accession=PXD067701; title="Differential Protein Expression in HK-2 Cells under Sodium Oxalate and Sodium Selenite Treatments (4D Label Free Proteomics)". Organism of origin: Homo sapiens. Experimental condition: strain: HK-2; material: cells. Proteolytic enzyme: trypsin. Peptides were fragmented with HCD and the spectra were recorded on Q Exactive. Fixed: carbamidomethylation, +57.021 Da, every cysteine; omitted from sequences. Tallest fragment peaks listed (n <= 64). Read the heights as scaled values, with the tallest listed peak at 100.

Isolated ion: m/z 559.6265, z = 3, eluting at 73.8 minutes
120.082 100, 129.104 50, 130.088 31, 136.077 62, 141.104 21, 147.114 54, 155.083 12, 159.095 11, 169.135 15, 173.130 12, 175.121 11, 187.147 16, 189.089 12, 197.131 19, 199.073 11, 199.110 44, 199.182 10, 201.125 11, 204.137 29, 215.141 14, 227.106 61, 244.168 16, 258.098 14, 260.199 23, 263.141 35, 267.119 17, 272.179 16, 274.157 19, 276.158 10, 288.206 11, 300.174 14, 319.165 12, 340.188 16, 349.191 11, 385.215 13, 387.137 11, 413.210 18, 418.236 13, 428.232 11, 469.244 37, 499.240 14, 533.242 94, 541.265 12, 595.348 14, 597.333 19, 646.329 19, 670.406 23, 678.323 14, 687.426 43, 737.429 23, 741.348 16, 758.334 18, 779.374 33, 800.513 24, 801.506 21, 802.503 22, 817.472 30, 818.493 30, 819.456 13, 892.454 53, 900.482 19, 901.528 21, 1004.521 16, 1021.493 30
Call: VPLIQGEYMIPCEK (almost certain, 99%)
Theoretical neutral mass: 1675.8314 Da; Error: +15.7 ppm; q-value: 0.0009; Taxon: Homo sapiens; Measured neutral mass: 1675.858 Da; Specificity: one end was not made by the enzyme
Peaks accounted for: 147.114 (y1), 276.158 (y2), 533.242 (y4), 646.329 (y5), 197.131 (b2), 737.429 (b7), 900.482 (b8), 129.104 (y1-H2O), 130.088 (y1-NH3), 169.135 (a2), 387.137 (internal PCE), 136.077 (imm. Y)